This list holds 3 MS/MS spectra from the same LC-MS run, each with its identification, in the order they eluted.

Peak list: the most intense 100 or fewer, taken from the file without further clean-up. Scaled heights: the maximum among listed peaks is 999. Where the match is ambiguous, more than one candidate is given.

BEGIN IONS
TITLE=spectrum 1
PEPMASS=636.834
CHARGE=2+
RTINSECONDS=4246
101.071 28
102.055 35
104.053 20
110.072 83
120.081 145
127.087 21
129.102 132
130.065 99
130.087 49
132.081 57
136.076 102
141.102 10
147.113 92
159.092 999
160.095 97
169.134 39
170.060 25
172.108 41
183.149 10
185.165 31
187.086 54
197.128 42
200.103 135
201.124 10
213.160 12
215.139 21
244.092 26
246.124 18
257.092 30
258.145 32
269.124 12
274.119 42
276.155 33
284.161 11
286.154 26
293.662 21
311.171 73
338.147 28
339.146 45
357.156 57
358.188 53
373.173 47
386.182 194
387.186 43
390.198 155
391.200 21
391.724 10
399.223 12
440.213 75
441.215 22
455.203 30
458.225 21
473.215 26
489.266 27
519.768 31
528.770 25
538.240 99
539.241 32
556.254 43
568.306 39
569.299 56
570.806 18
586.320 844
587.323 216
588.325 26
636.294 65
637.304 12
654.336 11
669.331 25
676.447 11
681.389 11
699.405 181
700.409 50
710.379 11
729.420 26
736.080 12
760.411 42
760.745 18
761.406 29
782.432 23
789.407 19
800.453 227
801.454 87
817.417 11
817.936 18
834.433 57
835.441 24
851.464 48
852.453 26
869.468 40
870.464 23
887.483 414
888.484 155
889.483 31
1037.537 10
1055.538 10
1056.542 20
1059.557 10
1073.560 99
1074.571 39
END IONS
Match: (+43.01)-GVWSTLPVNEK
Estimated probability: 99%
Bond coverage: 9 of 10; Organism: Homo sapiens
Peak labels: 102.055 [imm. E], 129.102 [y1-H2O], 130.087 [y1-NH3], 147.113 [y1], 159.092 [imm. W], 160.095 [imm. W iso1], 169.134 [int. PV-CO], 172.108 [a2], 197.128 [int. PV], 200.103 [b2], 215.139 [int. TL], 244.092 [int. NE], 246.124 [int. WS-CO], 258.145 [y2-H2O], 274.119 [int. WS], 276.155 [y2], 286.154 [int. VW], 293.662 [y5++], 311.171 [int. PVN], 358.188 [a3], 373.173 [y3-NH3], 386.182 [b3], 387.186 [b3 iso1], 390.198 [y3], 391.200 [y3 iso1], 391.724 [y7-H2O++], 399.223 [int. STLP], 440.213 [int. PVNE], 441.215 [int. PVNE iso1], 455.203 [b4-H2O], 473.215 [b4], 489.266 [y4], 528.770 [y9-NH3++], 556.254 [b5-H2O], 568.306 [y5-H2O], 586.320 [y5], 587.323 [y5 iso1], 588.325 [y5 iso2], 669.331 [b6-H2O], 681.389 [y6-H2O], 699.405 [y6], 700.409 [y6 iso1], 800.453 [y7], 801.454 [y7 iso1], 869.468 [y8-H2O], 870.464 [y8-H2O iso1], 887.483 [y8], 888.484 [y8 iso1], 889.483 [y8 iso2], 1056.542 [y9-NH3], 1073.560 [y9], 1074.571 [y9 iso1]

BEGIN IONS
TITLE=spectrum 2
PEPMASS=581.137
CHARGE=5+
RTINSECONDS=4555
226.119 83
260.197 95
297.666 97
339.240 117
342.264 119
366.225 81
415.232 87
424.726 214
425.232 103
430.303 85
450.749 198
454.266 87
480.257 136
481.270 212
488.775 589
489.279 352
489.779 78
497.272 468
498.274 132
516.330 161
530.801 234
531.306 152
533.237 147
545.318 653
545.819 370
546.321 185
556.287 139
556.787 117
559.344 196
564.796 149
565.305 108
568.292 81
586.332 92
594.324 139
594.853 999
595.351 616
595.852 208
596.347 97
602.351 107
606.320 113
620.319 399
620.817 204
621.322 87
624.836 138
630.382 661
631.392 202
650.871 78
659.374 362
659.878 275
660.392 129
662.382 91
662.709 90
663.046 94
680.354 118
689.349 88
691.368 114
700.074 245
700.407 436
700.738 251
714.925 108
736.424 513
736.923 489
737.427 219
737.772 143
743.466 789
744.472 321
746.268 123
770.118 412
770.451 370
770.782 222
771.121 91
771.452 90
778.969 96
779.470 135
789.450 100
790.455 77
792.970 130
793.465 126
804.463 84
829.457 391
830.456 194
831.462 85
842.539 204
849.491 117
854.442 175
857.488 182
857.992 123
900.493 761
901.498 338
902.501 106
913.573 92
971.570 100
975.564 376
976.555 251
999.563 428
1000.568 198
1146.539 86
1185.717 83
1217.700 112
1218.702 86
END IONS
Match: (+43.01)-DKPLPPLLARVGGNIEVLGFNARQRK
Estimated probability: 90%
Bond coverage: 10 of 25
Peak labels: 297.666 [b5++], 339.240 [int. KPL], 480.257 [y8-NH3++], 488.775 [y8++], 489.279 [y8++ iso1], 489.779 [y8++ iso2], 497.272 [b4], 498.274 [b4 iso1], 545.318 [y9++], 545.819 [y9++ iso1], 546.321 [y9++ iso2], 586.332 [y10-NH3++], 594.324 [b5], 594.853 [y10++], 595.351 [y10++ iso1], 595.852 [y10++ iso2], 650.871 [y11-NH3++], 659.374 [y11++], 659.878 [y11++ iso1], 662.382 [y18+++], 691.368 [b6], 700.074 [y19+++], 700.407 [y19+++ iso1], 700.738 [y19+++ iso2], 736.424 [b14++], 736.923 [b14++ iso1], 737.427 [b14++ iso2], 737.772 [y20+++], 770.118 [y21+++], 770.451 [y21+++ iso1], 770.782 [y21+++ iso2], 771.121 [y21+++ iso3], 792.970 [b15++], 793.465 [b15++ iso1], 804.463 [b7], 857.488 [b16++], 857.992 [b16++ iso1], 971.570 [b9-NH3], 976.555 [y8]

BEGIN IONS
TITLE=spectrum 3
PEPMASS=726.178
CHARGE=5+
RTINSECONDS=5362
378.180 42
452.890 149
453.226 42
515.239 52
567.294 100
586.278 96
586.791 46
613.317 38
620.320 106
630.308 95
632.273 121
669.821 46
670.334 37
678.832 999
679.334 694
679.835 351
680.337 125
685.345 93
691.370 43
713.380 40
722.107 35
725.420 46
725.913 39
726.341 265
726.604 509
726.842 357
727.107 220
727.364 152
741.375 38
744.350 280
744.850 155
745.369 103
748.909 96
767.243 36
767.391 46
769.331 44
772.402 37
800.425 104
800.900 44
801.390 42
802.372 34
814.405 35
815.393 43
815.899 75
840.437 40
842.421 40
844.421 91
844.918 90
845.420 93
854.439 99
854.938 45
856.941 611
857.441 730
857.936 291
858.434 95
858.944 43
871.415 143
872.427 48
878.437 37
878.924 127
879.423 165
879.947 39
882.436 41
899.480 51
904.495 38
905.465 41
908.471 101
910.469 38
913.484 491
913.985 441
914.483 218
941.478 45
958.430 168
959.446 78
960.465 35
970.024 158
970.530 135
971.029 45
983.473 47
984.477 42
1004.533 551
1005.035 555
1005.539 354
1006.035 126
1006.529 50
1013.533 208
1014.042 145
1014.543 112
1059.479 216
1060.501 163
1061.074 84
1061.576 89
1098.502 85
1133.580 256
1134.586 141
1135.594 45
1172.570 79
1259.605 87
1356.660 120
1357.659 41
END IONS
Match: LSFHQTQVSQRLATDLLSLMPSLTSGEVAHC(+57.02)AK via the M+1 peak
Estimated probability: 90%
Bond coverage: 20 of 32; Organism: Homo sapiens
Peak labels: 378.180 [y3], 452.890 [y13+++], 453.226 [y13+++ iso1], 515.239 [y4], 586.278 [y5], 586.791 [y11++], 613.317 [b5], 630.308 [y12++], 669.821 [y13-H2O++], 678.832 [y13++], 679.334 [y13++ iso1], 679.835 [y13++ iso2], 680.337 [y13++ iso3], 685.345 [y6], 713.380 [b12++], 744.350 [y14++], 744.850 [y14++ iso1], 748.909 [b13++], 800.900 [y15++], 842.421 [b7], 844.421 [y16++], 844.918 [y16++ iso1], 845.420 [y16++ iso2], 856.941 [b15++], 857.441 [b15++ iso1], 857.936 [b15++ iso2], 858.434 [b15++ iso3], 871.415 [y8], 904.495 [b16-H2O++], 913.484 [b16++], 913.985 [b16++ iso1], 914.483 [b16++ iso2], 941.478 [b8], 958.430 [y9], 970.024 [b17++], 970.530 [b17++ iso1], 971.029 [b17++ iso2], 1004.533 [b18-H2O++], 1005.035 [b18-H2O++ iso1], 1005.539 [b18-H2O++ iso2], 1006.035 [b18-H2O++ iso3], 1013.533 [b18++], 1014.042 [b18++ iso1], 1014.543 [b18++ iso2], 1059.479 [y10], 1061.074 [b19-H2O++], 1061.576 [b19-H2O++ iso1], 1172.570 [y11], 1259.605 [y12], 1356.660 [y13], 1357.659 [y13 iso1]

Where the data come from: Sample source (organism): Homo sapiens. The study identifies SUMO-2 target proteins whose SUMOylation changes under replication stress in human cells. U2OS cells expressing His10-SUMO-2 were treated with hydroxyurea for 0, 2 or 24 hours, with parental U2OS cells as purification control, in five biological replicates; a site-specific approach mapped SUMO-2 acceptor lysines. Sample conditions: strain: U2OS; treatment: hydroxyurea; time: 24 h; extract: His10-SUMO-2 conjugate purification (denaturing). Digestion: trypsin. Fragmented using HCD.